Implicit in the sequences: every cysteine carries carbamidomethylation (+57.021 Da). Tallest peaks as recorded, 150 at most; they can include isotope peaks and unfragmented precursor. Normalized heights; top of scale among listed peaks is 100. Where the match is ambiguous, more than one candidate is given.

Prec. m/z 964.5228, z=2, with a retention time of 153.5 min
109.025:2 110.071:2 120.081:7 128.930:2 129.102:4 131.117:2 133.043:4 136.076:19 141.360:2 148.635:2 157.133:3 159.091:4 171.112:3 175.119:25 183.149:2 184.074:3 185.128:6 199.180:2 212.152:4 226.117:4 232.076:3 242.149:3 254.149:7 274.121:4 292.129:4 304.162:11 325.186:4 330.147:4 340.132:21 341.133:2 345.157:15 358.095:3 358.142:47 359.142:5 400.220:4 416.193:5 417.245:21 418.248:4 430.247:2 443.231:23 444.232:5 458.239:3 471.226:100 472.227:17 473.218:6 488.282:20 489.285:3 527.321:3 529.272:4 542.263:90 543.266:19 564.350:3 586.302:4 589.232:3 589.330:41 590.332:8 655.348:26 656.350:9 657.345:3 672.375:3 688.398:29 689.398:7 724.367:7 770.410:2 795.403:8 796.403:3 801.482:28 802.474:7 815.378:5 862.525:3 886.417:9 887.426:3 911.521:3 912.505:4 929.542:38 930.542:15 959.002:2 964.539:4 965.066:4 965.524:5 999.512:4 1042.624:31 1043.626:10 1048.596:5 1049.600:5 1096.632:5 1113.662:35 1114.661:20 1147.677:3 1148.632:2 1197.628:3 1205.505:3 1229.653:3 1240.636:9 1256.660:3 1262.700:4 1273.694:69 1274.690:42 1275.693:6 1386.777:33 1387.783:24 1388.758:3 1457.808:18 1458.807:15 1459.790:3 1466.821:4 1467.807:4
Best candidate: LQEQCRALQIQGVKEK - likely; alternatively LQEQRCALQIQGVKEK - long shot
Fragment annotation, taking the likeliest candidate:
129.102,y1-H2O
133.043,immonium C(cam)
242.149,b2
688.398,y6
689.398,y6 isotope
801.482,y7
815.378,b6
886.417,b7
887.426,b7 isotope
911.521,y8-H2O
912.505,y8-NH3
929.542,y8
930.542,y8 isotope
999.512,b8
1042.624,y9
1043.626,y9 isotope
1096.632,y10-NH3
1113.662,y10
1114.661,y10 isotope
1240.636,b10

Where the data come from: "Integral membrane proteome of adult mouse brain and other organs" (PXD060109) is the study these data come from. The biological material was derived from Mus musculus. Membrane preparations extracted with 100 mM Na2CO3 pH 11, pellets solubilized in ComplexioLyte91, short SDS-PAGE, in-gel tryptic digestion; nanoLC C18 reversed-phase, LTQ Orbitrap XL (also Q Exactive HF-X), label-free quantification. Sample details: genotype: wild type; material: heart; extract: integral membrane fraction (carbonate-extracted); time: adult. Proteins were subjected to digestion with trypsin.